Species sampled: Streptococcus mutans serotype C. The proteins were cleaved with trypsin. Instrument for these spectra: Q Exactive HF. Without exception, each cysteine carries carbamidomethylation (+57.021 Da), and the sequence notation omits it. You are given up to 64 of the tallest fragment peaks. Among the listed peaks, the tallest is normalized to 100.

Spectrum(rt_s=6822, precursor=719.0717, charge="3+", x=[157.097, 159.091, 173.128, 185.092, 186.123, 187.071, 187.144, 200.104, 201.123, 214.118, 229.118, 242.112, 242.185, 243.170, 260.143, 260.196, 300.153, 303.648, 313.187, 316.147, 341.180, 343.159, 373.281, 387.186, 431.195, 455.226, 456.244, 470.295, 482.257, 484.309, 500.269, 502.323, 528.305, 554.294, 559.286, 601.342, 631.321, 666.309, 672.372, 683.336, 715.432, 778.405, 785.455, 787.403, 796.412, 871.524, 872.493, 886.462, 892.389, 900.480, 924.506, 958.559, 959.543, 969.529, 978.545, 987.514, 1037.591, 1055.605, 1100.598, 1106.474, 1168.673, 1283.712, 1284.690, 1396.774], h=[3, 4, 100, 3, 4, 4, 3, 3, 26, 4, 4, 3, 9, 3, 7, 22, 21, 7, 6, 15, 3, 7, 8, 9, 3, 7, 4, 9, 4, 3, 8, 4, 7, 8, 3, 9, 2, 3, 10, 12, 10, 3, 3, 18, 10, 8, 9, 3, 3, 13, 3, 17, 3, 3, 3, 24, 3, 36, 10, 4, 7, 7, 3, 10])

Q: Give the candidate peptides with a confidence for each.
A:
1. TVDALMKLDLPSGVNVEIKL, probability 0.99

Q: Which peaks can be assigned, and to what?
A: int(GV) (157.097) | a2 (173.128) | int(PS) (185.092) | int(VN-CO) (186.123) | int(DA) (187.071) | y3++ (187.144) | b2 (201.123) | int(VN) (214.118) | int(LD) (229.118) | int(PSG) (242.112) | y2-H2O (242.185) | y2-NH3 (243.170) | int(MK) (260.143) | y2 (260.196) | int(DAL) (300.153) | int(VNV) (313.187) | b3 (316.147) | int(PSGV) (341.180) | int(NVE) (343.159) | y3 (373.281) | b4 (387.186) | int(DALM) (431.195) | int(PSGVN) (455.226) | int(NVEI) (456.244) | int(KLDL) (470.295) | b5-H2O (482.257) | y4-H2O (484.309) | b5 (500.269) | y4 (502.323) | y10++ (528.305) | int(PSGVNV) (554.294) | y6 (715.432) | y8 (871.524) | b8 (872.493) | y9 (958.559) | y18-NH3++ (969.529) | b9 (987.514) | y10-H2O (1037.591) | y10 (1055.605) | b10 (1100.598) | y12 (1283.712) | b12 (1284.690)

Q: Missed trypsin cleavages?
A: Missed sites: 2, after K7 and K19.

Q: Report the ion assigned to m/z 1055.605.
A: The signal at m/z 1055.605 corresponds to y10, namely the last 10 residues (PSGVNVEIKL), charge 1+.

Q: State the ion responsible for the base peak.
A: The identity of the m/z 173.128 peak is a2: the first 2 residues (TV), charge 1+, minus CO.

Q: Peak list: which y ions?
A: y2, y3, y4, y6, y8, y9, y10 and y12.